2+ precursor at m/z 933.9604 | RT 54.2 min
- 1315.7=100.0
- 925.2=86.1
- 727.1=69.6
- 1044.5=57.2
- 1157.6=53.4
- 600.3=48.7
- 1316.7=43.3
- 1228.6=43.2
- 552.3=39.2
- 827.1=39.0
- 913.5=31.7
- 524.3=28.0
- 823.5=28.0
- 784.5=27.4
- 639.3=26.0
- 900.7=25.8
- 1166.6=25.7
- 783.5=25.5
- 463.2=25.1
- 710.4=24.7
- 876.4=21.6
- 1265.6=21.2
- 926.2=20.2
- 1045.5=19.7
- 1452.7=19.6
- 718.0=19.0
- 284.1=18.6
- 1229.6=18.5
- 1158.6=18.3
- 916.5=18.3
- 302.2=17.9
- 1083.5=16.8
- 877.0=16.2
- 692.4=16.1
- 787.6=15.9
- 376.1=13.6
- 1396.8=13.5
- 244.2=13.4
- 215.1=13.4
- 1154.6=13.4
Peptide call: DVSLHSALMEAIHSSGGR [99%]
Modified residues: none | Molecular formula: C77H127N25O27S | Calculated mass: 1865.9054 Da | Precursor mass error: +0.5 ppm | Explained intensity: 86% | Cleavages seen: 14 of 17 | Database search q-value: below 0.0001 | Source protein: Protein cordon-bleu (Cobl, Q5NBX1) | Species: Mus musculus | Order taken from the database: S15-R18
Fragment assignments:
mz,ion
376.1,y4
463.2,y5
600.3,y6
784.5,y8
913.5,y9
1044.5,y10
1157.6,y11
1228.6,y12
1315.7,y13
1452.7,y14
727.1,y14²⁺
783.5,y15²⁺
827.1,y16²⁺
876.4,y17²⁺
215.1,b2
302.2,b3
552.3,b5
639.3,b6
710.4,b7
823.5,b8
1083.5,b10
1154.6,b11
718.0,y14-H2O²⁺
284.1,b3-H2O
692.4,b7-H2O
524.3,a5
925.2,parent-H2O²⁺
1045.5,y10+i
1158.6,y11+i
1229.6,y12+i
1316.7,y13+i

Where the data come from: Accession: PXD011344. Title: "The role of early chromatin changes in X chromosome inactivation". The material is from Mus musculus. Nuclear extracts, anti-FLAG M2 magnetic bead IP, on-bead trypsin/LysC digestion, C18 StageTip desalting; nano-LC on 50 cm C18 column, 100 min gradient, Orbitrap Fusion with HCD fragmentation and ion trap MS2; label-free quantification. Sample conditions: strain: TX1072 female embryonic stem cell line or derived clone; material: embryonic stem cell nuclear extract; extract: anti-FLAG immunoprecipitation, on-bead digest. Digest: trypsin. The mass spectrometer used was Orbitrap Fusion, with HCD as the fragmentation method. Fragments were measured at unit resolution, so match them within 0.5 m/z.